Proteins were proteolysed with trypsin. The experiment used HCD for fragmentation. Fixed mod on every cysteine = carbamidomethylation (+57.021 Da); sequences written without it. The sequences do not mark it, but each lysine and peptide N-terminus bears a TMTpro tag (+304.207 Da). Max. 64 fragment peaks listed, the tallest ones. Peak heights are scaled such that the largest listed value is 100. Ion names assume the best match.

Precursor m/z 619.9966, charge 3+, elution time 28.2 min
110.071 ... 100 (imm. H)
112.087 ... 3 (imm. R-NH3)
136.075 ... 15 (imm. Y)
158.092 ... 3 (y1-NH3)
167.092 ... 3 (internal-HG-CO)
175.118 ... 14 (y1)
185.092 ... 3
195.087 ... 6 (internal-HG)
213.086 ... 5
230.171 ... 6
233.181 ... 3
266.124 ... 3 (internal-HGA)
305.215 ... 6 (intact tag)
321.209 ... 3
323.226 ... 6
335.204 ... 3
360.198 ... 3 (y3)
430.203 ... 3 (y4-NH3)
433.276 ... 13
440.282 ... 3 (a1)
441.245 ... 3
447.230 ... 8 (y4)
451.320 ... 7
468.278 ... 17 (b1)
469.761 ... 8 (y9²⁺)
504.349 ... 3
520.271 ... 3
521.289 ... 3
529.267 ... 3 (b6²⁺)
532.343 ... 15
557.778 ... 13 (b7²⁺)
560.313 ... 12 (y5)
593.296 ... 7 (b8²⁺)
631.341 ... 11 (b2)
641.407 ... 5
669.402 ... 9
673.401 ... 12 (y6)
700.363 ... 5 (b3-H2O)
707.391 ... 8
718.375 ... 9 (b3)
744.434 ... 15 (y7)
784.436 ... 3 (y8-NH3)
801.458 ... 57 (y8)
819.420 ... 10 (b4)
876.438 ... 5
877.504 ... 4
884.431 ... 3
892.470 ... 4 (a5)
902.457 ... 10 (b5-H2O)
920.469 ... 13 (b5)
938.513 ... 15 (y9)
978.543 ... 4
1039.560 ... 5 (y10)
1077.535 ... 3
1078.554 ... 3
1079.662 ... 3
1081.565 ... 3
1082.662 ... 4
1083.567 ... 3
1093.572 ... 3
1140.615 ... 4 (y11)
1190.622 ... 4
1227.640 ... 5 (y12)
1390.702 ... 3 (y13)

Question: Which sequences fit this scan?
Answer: {"YYSTTHGALLSGQR": 0.99}